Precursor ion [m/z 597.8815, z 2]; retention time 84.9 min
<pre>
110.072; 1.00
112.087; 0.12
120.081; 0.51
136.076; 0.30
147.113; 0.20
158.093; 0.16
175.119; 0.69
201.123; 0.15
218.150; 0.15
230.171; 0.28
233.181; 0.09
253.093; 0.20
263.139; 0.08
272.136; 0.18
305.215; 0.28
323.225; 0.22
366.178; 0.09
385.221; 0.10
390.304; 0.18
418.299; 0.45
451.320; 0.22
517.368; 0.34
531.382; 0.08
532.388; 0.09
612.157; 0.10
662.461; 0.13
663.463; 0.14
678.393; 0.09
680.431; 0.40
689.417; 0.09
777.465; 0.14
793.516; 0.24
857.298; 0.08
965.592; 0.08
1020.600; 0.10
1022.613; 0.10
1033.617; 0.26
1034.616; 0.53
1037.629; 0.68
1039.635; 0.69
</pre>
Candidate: [+304.2071]-LVYILNR (confident)
Monoisotopic mass: 1193.7457 Da
Precursor error: +2.3 ppm
Explained intensity: 37%
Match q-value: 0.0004
Source protein: Splicing factor 3B subunit 3 (SF3B3, Q15393)
Protein positions: 140-146
Matched peaks: 175.119 -> y1 +R; 678.393 -> y5; 777.465 -> y6 +V; 418.299 -> b1 +[+304.2071]-L; 517.368 -> b2 +V; 680.431 -> b3 +Y; 793.516 -> b4 +I; 158.093 -> y1-17; 272.136 -> y2-17; 385.221 -> y3-17; 390.304 -> a1; 112.087 -> R-17 immonium; 136.076 -> Y immonium; 305.215 -> cleaved tag

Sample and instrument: Digestion protease: trypsin. Acquired with HCD fragmentation.